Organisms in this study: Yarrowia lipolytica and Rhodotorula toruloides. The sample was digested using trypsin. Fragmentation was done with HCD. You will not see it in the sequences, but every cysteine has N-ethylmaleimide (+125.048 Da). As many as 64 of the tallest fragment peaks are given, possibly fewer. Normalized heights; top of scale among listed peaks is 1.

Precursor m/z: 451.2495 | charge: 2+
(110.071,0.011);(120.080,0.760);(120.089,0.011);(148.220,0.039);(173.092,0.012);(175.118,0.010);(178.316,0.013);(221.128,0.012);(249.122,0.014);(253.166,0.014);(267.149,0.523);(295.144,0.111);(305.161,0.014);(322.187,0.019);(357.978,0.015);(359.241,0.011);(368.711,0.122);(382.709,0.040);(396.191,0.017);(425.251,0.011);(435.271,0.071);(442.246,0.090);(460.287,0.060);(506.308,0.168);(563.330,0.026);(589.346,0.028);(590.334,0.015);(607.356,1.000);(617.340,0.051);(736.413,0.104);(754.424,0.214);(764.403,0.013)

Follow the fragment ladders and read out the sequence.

The precursor, m/z 451.2495 with charge state 2+, has neutral mass 900.484 Da.

y series read C-terminus first; origin at water plus a proton (19.018):
y2 322.187: +303.169 = perhaps F + R (order unknown)
y3 435.271: +113.084 = L/I
y4 506.308: +71.037 = A
y5 607.356: +101.048 = T
y6 754.424: +147.068 = F
The gap from the last y ion to the whole peptide (MH+) is 147.07, which corresponds to F

For the b series, read from the N-terminus and start from a proton (1.007):
b2 295.144: +294.137 = tentatively F + F
b3 396.191: +101.047 = T
b(n) 736.413: +340.222 = an unread stretch
Final b -> MH+ less water: 147.07 = F

Between the cleavages of b 736.413 and y 322.187, by the precursor mass: 156.10 = R

The match is FFTALRF (calculated mass 900.486 Da). The steps do not tell L from I, so the letters chosen there are not shown by the ladders.

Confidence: firm
Fragment ions: imm. F = 120.08, int(TA) = 173.09, int(FT-CO) = 221.13, int(FT) = 249.12, a2 = 267.15, b2 = 295.14, y2-NH3 = 305.16, y2 = 322.19, b6²⁺ = 368.71, b3 = 396.19, y3 = 435.27, precursor-H2O²⁺ = 442.25, y4 = 506.31, y5-H2O = 589.35, y5-NH3 = 590.33, y5 = 607.36, b6 = 736.41, y6 = 754.42